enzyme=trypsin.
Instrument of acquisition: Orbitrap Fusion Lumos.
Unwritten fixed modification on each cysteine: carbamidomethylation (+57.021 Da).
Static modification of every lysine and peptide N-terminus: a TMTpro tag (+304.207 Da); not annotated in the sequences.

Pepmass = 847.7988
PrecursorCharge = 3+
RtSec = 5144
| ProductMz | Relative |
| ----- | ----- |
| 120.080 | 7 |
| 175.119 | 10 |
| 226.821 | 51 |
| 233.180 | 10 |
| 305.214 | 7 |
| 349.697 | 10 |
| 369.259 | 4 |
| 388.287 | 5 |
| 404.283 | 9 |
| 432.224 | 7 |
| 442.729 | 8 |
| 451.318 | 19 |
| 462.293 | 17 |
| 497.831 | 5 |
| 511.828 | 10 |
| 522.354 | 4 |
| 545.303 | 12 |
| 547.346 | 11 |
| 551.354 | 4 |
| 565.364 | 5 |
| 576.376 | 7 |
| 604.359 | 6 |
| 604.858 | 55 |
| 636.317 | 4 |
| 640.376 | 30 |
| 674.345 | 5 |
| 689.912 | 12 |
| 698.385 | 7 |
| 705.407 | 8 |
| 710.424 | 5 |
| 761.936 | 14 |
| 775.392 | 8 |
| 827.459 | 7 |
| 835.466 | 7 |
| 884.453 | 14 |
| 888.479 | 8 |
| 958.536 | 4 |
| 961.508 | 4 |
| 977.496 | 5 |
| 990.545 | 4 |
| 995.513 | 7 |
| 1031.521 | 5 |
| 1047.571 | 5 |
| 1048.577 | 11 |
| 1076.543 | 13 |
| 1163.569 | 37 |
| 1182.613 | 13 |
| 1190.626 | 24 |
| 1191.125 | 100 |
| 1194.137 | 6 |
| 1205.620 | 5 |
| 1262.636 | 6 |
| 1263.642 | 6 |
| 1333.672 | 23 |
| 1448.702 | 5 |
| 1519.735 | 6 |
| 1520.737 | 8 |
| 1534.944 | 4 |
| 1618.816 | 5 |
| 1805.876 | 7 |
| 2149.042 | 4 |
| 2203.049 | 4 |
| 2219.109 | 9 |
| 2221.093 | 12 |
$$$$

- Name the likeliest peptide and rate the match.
  KGEVADAVSGMLTELQER
Reliability: confident
Other possibilities: none found

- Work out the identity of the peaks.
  {"y1": 175.119, "cleaved tag": 305.214, "b1^2": 369.259, "y3": 432.224, "b3^2": 462.293, "b4^2": 511.828, "y4": 545.303, "b5^2": 547.346, "b6^2": 604.858, "b7^2": 640.376, "y5": 674.345, "b8^2": 689.912, "b10^2": 761.936, "y6": 775.392, "b11^2": 827.459, "y7": 888.479, "y9": 1076.543, "y10": 1163.569, "y11": 1262.636, "y11 13C": 1263.642, "y12": 1333.672, "y13": 1448.702, "y14": 1519.735, "y14 13C": 1520.737, "y15": 1618.816}

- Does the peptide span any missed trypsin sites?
  n = 1; after K1.

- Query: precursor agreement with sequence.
  Theoretical m/z 847.7995; mass error -0.8 ppm.

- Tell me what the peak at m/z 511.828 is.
  The ion b4^2 accounts for m/z 511.828: the first 4 residues (KGEV), charge 2+.